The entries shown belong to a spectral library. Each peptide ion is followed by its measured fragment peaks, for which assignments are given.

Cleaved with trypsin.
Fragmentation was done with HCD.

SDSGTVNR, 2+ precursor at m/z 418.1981
110.072/289 | 112.088/104 <R-NH3 immonium> | 113.071/57 | 115.051/125 | 115.087/95 |
116.071/66 | 129.103/999 | 130.087/552 | 131.081/199 | 136.076/139 |
145.061/50 | 147.113/714 | 155.081/55 | 157.061/437 | 157.134/106 |
158.093/145 <y1-NH3> | 159.077/87 | 175.072/316 <a2> | 175.120/951 <y1> | 181.062/58 |
185.056/65 <b2-H2O> | 185.129/57 | 195.077/51 | 201.125/59 | 203.067/376 <b2> |
215.141/84 | 216.136/74 | 218.151/62 | 226.083/80 | 226.464/55 |
234.146/308 | 240.136/51 <GTV-H2O internal> | 244.094/54 | 258.146/87 <GTV internal> | 272.136/102 <y2-NH3> |
274.189/132 | 289.164/199 <y2> | 297.122/52 | 301.130/58 | 305.183/110 |
308.166/85 <y6-H2O²⁺> | 361.187/66 | 371.207/62 <y3-NH3> | 382.211/53 | 388.233/215 <y3> |
401.179/88 | 408.712/71 | 420.218/65 | 456.259/74 | 489.281/138 <y4> |
503.260/72 | 514.266/55 | 532.275/71 | 546.299/230 <y5> | 590.290/147 |
615.321/102 <y6-H2O> | 616.313/66 <y6-NH3> | 633.333/516 <y6> | 658.353/143 | 674.331/52 |
686.345/118 | 704.356/68 | 720.359/56 | 748.367/82 <y7>
Certainty: high, 99%

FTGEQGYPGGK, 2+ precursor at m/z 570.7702
110.072/482 | 112.087/135 | 115.087/123 | 120.081/857 <F immonium> | 127.051/130 |
129.103/526 <y1-H2O> | 130.087/184 <y1-NH3> | 136.076/928 <Y immonium> | 143.118/679 | 144.077/157 |
147.113/265 <y1> | 155.081/102 | 158.093/101 | 159.077/122 | 171.113/411 |
172.072/329 | 173.093/102 | 175.120/642 | 176.107/418 | 187.072/87 |
201.088/136 | 201.124/114 | 204.135/131 <y2> | 221.129/386 <a2> | 232.141/86 |
242.151/140 | 244.166/159 | 249.125/124 <b2> | 261.157/130 <y3> | 269.089/128 |
286.115/115 | 288.204/325 | 303.215/94 | 327.215/900 | 358.210/999 <y4> |
417.247/239 | 442.279/772 | 486.246/103 | 514.239/396 | 532.275/376 |
553.349/431 | 572.372/488 | 572.828/298 | 578.296/208 <y6> | 601.333/408 |
649.309/167 | 677.303/133 | 689.324/124 <y7-NH3> | 695.338/325 | 704.323/89 |
706.354/91 <y7> | 752.360/698 | 761.374/86 | 772.398/414 | 813.461/349 |
835.392/93 <y8> | 853.408/432 | 892.419/250 <y9> | 901.439/224 | 950.513/126 |
967.450/142 | 972.476/599 | 1034.459/205 | 1087.578/92
Certainty: high, 99%